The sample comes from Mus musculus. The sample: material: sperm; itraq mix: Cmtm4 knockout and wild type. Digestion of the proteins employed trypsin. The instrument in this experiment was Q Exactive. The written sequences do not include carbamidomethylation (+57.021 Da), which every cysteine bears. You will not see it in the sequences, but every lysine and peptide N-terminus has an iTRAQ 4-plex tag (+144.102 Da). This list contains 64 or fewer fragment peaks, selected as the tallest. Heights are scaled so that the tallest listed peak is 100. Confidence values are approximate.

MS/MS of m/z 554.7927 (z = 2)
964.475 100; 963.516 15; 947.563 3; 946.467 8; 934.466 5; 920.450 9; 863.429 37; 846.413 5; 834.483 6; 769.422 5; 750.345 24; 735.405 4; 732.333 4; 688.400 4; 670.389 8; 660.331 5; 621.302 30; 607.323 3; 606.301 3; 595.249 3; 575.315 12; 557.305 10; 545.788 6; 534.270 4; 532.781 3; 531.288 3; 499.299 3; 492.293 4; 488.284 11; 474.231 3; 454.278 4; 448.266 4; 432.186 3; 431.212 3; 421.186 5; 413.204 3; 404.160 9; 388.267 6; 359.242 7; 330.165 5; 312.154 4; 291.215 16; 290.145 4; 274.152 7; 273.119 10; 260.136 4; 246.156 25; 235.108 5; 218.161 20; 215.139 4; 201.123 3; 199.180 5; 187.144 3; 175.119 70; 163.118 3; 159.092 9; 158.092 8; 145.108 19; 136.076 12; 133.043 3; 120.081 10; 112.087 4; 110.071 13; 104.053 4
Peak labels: 175.119 (y1) | 863.429 (y7) | 621.302 (y5) | 246.156 (b1) | 750.345 (y6) | 218.161 (a1) | 145.108 (whole tag) | 575.315 (b4) | 488.284 (b3) | 273.119 (y2-NH3) | 557.305 (b4-H2O) | 404.160 (y3-NH3) | 670.389 (b5-H2O) | 158.092 (y1-NH3) | 359.242 (b2) | 545.788 (p-H2O^2+) | 330.165 (IES internal) | 934.466 (b7) | 421.186 (y3) | 688.400 (b5) | 534.270 (y4) | 312.154 (IES-H2O internal) | 732.333 (y6-H2O) | 104.053 (immonium M) | 290.145 (y2) | 112.087 (immonium R-NH3) | 201.123 (SL internal)
Possible sequences:
1. TIESLMDR | 99%
Formula: C43[13C]3H81N12[15N]O16S
Calculated monoisotopic mass: 1107.5716 Da
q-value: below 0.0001
Observed mass: 1107.571 Da
Order taken from the database: none